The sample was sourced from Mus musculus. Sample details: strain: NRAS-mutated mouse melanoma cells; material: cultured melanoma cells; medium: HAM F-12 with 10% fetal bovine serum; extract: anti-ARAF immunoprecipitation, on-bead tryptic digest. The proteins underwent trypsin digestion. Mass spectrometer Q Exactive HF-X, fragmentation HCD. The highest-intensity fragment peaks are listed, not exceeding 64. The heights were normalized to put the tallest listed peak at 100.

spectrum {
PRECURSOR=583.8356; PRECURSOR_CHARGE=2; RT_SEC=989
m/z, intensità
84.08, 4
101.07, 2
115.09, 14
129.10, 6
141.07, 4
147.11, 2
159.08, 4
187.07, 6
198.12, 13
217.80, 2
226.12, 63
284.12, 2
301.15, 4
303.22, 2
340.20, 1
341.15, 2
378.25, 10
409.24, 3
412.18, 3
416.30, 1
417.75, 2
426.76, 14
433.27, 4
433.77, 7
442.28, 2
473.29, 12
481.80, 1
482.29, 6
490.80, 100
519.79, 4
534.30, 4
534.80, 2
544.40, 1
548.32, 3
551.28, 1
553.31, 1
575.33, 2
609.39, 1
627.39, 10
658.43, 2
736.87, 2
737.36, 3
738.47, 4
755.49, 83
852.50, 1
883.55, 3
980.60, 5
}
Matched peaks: {"y1 +K": 147.11, "y2 +R": 303.22, "y3 +I": 416.30, "y4 +K": 544.40, "y5 +N": 658.43, "y6 +P": 755.49, "y6++": 378.25, "y7 +Q": 883.55, "y7++": 442.28, "y8 +P": 980.60, "y8++": 490.80, "y9++ +D": 548.32, "b2 +AD": 187.07, "b3 +P": 284.12, "b4 +Q": 412.18, "y1-H2O": 129.10, "y6-NH3": 738.47, "y7-NH3++": 433.77, "y8-NH3++": 482.29, "a2": 159.08, "int PQ-CO": 198.12, "int PQ": 226.12, "int PNK": 340.20, "int DPQ": 341.15, "int PNKIR": 609.39, "imm. K-NH3": 84.08, "imm. Q": 101.07}
Peptide call: ADPQPNKIRK
Est. probability: 0.99
Modified residues: none
Error: -0.1 ppm
Bonds covered: 9 of 9
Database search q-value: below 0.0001
Order not shown by the fragments: none